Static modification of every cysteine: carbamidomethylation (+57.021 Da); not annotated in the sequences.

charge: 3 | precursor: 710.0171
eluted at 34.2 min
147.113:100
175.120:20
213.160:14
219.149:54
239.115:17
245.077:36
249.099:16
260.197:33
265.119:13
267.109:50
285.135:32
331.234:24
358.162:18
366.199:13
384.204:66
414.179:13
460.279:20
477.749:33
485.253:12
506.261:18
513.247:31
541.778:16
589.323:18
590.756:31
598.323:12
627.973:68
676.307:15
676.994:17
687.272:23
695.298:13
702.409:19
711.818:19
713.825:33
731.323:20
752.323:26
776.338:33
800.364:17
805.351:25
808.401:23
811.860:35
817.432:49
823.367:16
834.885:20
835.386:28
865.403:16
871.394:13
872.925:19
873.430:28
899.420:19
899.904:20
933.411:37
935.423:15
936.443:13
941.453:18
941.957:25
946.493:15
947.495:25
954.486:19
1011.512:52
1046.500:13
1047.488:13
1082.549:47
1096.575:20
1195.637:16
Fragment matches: 147.113: y1; 260.197: y2; 331.234: y3; 460.279: y4; 589.323: y5; 702.409: y6; 817.432: y7; 954.486: y8; 477.749: y8++; 1011.512: y9; 506.261: y9++; 1082.549: y10; 541.778: y10++; 1195.637: y11; 598.323: y11++; 808.401: y14++; 872.925: y15++; 941.453: y16++; 627.973: y16+++; 676.994: y17+++; 384.204: b3; 513.247: b4; 676.307: b5; 805.351: b6; 933.411: b7; 1046.500: b8; 713.825: b12++; 834.885: b14++; 219.149: a2; 485.253: a4; 239.115: internal HE-CO; 249.099: internal HE-H2O; 267.109: internal HE; 285.135: internal FH; 358.162: internal DIE; 414.179: internal FHE; 835.386: b14++ iso1; 873.430: y15++ iso1; 941.957: y16++ iso1
Top hit: VFHEYEQLAGHDIEEAIK, 0.99
Monoisotopic mass: 2127.0273 Da
Share of listed intensity explained: 70%
Bond coverage: 17 of 17
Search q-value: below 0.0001
Order taken from the database: none

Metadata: Digestion: trypsin. Data were collected on Q Exactive HF.